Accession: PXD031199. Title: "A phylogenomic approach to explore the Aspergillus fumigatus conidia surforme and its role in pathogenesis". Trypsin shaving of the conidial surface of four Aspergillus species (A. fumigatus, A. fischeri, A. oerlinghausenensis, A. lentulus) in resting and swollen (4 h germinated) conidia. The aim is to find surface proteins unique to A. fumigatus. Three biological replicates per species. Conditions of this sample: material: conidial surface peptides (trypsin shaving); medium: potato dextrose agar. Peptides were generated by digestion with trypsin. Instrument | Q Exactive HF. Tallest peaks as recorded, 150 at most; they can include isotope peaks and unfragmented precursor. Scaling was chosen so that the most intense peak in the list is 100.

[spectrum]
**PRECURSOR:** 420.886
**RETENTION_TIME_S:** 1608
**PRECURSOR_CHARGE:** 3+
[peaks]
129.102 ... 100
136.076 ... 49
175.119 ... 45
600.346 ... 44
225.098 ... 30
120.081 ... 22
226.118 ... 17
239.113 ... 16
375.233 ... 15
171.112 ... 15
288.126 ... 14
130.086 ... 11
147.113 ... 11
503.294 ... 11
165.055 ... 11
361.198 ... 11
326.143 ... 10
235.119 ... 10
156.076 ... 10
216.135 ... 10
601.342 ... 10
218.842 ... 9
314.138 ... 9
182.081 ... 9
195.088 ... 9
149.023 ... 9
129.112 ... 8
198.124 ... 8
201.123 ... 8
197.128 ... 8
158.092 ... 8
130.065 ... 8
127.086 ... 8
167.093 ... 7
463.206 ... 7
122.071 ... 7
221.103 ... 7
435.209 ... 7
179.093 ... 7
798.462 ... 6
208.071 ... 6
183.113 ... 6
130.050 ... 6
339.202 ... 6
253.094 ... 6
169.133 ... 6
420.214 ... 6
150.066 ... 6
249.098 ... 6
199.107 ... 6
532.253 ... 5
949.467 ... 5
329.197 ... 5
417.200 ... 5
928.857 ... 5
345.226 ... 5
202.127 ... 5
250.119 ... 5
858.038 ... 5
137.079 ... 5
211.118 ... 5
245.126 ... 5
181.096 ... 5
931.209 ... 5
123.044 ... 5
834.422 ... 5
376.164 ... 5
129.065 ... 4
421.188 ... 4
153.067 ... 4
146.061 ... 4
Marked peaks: y1 175.119, y3 375.233, y4 503.294, y5 600.346, b2 225.098, b3 326.143, b4 463.206, y1-NH3 158.092, y2-NH3 245.126, a4 435.209, internal PQL 339.202, immonium R 129.112
Peptide call: SHTHPTPQLSR (0.99)
Elemental formula: C53H85N19O17
Matched intensity: 25%
Neutral mass: 1259.636 Da